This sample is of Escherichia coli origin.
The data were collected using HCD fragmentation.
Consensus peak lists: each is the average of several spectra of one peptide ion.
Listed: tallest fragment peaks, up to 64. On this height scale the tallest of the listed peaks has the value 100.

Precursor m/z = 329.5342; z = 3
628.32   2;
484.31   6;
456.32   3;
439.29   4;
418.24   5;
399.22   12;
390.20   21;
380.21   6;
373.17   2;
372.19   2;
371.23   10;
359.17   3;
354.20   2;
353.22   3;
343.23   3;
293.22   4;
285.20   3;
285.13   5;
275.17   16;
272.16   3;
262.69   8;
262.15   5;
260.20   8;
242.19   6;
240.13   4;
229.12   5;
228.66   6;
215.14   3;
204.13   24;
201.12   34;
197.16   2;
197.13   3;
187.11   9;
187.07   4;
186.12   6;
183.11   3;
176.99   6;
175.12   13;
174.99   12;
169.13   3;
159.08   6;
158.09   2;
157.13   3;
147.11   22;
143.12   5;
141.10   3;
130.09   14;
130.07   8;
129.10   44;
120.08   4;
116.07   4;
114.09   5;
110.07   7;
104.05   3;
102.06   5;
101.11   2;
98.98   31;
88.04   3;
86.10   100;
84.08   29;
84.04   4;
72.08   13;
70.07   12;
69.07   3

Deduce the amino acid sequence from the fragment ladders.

The precursor at m/z 329.5342 with charge 3+ has a neutral mass of 985.581 Da.

y ladder (C-terminus first), start = water + proton (19.018):
y1 147.11: +128.09 = K
y2 204.13: +57.02 = G
y3 275.17: +71.04 = A
y4 390.20: +115.03 = D
Interval from the last y ion to the full peptide (MH+): 596.39 = a stretch that the mass alone does not identify

b series read N-terminus first; origin at a proton (1.007):
b2 242.19: +241.18 = a gap consistent with K + L/I
b3 371.23: +129.04 = E
b4 484.31: +113.08 = L/I

Between the cleavages of b 484.31 and y 390.20, by the precursor mass: 113.09 = L/I

What the steps support is <gap 241.18>ELLDAGK; they leave the rest open. Any L could be I.

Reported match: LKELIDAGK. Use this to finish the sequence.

The gap of 241.18 is LK, calculated 241.179.
Total: 985.581 Da calculated, 985.581 Da from the precursor.

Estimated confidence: high
Fragment assignments:
* 84.04 = Imm-E-H2O
* 84.08 = Imm-K-NH3
* 86.10 = Imm-L/I
* 88.04 = Imm-D
* 101.11 = Imm-K
* 102.06 = Imm-E
* 129.10 = y1-H2O
* 130.09 = y1-NH3
* 147.11 = y1
* 159.08 = int. DA-CO
* 186.12 = y2-H2O
* 187.07 = int. DA
* 187.11 = y2-NH3
* 201.12 = int. ID-CO
* 204.13 = y2
* 229.12 = int. ID
* 242.19 = b2
* 275.17 = y3
* 343.23 = a3
* 353.22 = b3-H2O
* 354.20 = b3-NH3
* 371.23 = b3
* 372.19 = y4-H2O
* 373.17 = y4-NH3
* 390.20 = y4
* 456.32 = a4
* 484.31 = b4